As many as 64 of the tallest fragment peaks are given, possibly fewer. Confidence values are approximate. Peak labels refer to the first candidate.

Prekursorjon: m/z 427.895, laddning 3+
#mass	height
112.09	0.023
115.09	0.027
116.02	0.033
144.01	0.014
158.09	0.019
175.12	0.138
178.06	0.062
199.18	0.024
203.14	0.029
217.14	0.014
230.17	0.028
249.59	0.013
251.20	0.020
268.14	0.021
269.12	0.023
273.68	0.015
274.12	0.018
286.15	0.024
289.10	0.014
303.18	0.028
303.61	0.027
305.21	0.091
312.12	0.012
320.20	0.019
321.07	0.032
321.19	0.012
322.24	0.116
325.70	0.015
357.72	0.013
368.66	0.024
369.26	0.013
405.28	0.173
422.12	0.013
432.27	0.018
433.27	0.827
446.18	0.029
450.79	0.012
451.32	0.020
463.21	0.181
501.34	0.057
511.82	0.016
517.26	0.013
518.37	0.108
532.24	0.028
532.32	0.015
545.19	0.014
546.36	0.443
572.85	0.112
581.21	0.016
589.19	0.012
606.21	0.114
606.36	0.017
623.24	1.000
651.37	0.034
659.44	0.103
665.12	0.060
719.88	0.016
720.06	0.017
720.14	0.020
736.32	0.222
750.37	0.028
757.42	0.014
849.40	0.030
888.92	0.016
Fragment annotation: 623.24 [y(4)+] | 433.27 [b(1)+] | 546.36 [b(2)+] | 736.32 [y(5)+] | 463.21 [y(3)+] | 405.28 [a(1)+] | 175.12 [y(1)+] | 606.21 [y(4)-NH3+] | 518.37 [a(2)+] | 659.44 [b(3)+] | 305.21 [cleaved tag] | 321.07 [internal C(cam)C(cam)] | 849.40 [y(6)+] | 446.18 [y(3)-NH3+] | 303.18 [y(2)+] | 303.61 [y(4)-NH3++] | 286.15 [y(2)-NH3+] | 368.66 [y(5)++] | 112.09 [immonium R-NH3] | 158.09 [y(1)-NH3+] | 274.12 [internal LC(cam)] | 312.12 [y(4)++]
Candidate sequences:
1. (tmtpro)-QILC(cam)C(cam)QR	very strong, 99%
Modified residues: a TMTpro tag on the N-terminus, carbamidomethylation on C4 and carbamidomethylation on C5; Molecular formula: C46[13C]7H93N15[15N]2O15S2; Calculated mass: 1280.6654 Da; Matched intensity: 77%; Bonds covered: 6 of 6; Protein match: Lysophosphatidic acid receptor 1 (LPAR1, Q92633); Species: Homo sapiens; Measured neutral mass: 1280.663 Da; Order not fixed by the main ion series: none

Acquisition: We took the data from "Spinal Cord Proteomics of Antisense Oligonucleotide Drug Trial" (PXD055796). The sample analysed here came from Homo sapiens. Recorded for this sample: run type: fraction series; material: spinal cord tissue; extract: high-pH reversed-phase peptide fraction; fraction: 87. Peptides were generated by digestion with trypsin. Instrument and fragmentation method: Orbitrap Astral, HCD.